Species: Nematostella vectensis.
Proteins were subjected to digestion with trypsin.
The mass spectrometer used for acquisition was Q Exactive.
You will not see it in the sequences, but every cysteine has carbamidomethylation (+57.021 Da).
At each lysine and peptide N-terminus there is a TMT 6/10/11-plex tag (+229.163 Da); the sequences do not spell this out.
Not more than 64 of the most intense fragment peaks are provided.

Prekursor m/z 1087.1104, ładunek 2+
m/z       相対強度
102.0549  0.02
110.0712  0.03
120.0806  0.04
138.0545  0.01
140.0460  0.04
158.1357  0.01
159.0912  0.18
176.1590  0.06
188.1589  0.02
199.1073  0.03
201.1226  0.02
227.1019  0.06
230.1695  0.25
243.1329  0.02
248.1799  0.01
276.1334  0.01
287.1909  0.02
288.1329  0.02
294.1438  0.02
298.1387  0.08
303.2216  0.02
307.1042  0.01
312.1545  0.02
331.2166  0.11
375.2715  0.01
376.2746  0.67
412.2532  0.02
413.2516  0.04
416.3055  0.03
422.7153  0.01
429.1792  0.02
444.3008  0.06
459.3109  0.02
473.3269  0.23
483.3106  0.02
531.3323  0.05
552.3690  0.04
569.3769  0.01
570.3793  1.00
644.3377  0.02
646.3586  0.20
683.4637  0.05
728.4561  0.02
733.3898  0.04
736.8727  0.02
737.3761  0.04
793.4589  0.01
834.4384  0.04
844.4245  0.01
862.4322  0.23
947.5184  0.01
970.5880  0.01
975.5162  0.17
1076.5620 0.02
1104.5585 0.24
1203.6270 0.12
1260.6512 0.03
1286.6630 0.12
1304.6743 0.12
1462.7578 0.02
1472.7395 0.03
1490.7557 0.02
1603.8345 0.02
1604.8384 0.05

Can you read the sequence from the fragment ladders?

The precursor sits at m/z 1087.1104 with charge 2+, so the neutral mass is 2172.206 Da.

The y ladder begins at 19.018 (water plus a proton) and is read from the C-terminus:
y1 376.2746: +357.2568 = K(+229.16)
y2 473.3269: +97.0523 = P
y3 570.3793: +97.0524 = P
y4 683.4637: +113.0844 = L/I
y6 970.5880: +287.1243 = maybe M + R, or T + W; order not shown
The whole peptide (MH+) lies 1202.63 above the last y ion, matching a gap (residues unknown)

The b series goes from the N-terminus, and its starting value is a proton (1.007):
b1 331.2166: +330.2093 = T with the terminal +229.16
b2 444.3008: +113.0842 = L/I
b3 531.3323: +87.0315 = S
b4 646.3586: +115.0263 = D
b5 733.3898: +87.0312 = S
b6 862.4322: +129.0424 = E
b7 975.5162: +113.0840 = L/I
b8 1104.5585: +129.0423 = E
b9 1203.6270: +99.0685 = V
b10 1304.6743: +101.0473 = T
b11 1490.7557: +186.0814 = W
b12 1603.8345: +113.0788 = L/I
Last b -> MH+ - H2O (whole peptide): 551.37 = a gap (residues unknown)

TISDSEIEVTWIPPK matches; calculated mass 2172.208 Da. These steps cannot tell L from I.

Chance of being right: 99%
Peak annotations: 102.0549 [immonium E] | 159.0912 [immonium W] | 201.1226 [IS internal] | 230.1695 [intact tag] | 243.1329 [EI internal] | 288.1329 [TW internal] | 303.2216 [a1+] | 331.2166 [b1+] | 376.2746 [y1+] | 416.3055 [a2+] | 444.3008 [b2+] | 473.3269 [y2+] | 531.3323 [b3+] | 552.3690 [y3-H2O+] | 570.3793 [y3+] | 646.3586 [b4+] | 683.4637 [y4+] | 733.3898 [b5+] | 834.4384 [a6+] | 844.4245 [b6-H2O+] | 862.4322 [b6+] | 947.5184 [a7+] | 970.5880 [y6+] | 975.5162 [b7+] | 1076.5620 [a8+] | 1104.5585 [b8+] | 1203.6270 [b9+] | 1286.6630 [b10-H2O+] | 1304.6743 [b10+] | 1462.7578 [a11+] | 1472.7395 [b11-H2O+] | 1490.7557 [b11+] | 1603.8345 [b12+]